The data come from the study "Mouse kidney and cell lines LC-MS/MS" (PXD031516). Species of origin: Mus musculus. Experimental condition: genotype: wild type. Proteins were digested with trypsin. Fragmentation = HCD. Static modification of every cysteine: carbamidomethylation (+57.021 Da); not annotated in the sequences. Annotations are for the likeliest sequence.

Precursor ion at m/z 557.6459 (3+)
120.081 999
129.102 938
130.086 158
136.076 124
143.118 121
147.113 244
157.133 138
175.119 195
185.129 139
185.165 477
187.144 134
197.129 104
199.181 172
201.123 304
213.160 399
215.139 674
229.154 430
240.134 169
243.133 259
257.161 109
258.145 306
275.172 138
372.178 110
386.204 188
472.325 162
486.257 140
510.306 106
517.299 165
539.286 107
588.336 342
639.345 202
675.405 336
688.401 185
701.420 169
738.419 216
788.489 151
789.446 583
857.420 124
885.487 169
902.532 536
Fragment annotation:
y1: 147.113
y2: 275.172
y4: 517.299
y5: 588.336
y6: 701.420
b2: 243.133
b3: 372.178
b7: 857.420
y1-H2O: 129.102
y1-NH3: 130.086
y2-H2O: 257.161
y2-NH3: 258.145
y3-H2O: 386.204
a2: 215.139
int ELKD: 486.257
Potential peptides:
1) LEELKDELLALEQK - secure, 99%
PTMs: none
Chemical formula: C74H127N17O26
Monoisotopic mass: 1669.9138 Da
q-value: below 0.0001
Protein match: Envoplakin (Evpl, Q9D952)
Residues: 1054-1067
Protein's organism: Mus musculus
Residues whose order the peaks leave open: L1-E2, L4-E7, L11-E12
Likely also present: DIKPANVFITATGVVK [z=3] - b6 639.345, y7 675.405, b7 738.419, y8 788.489, b8 885.487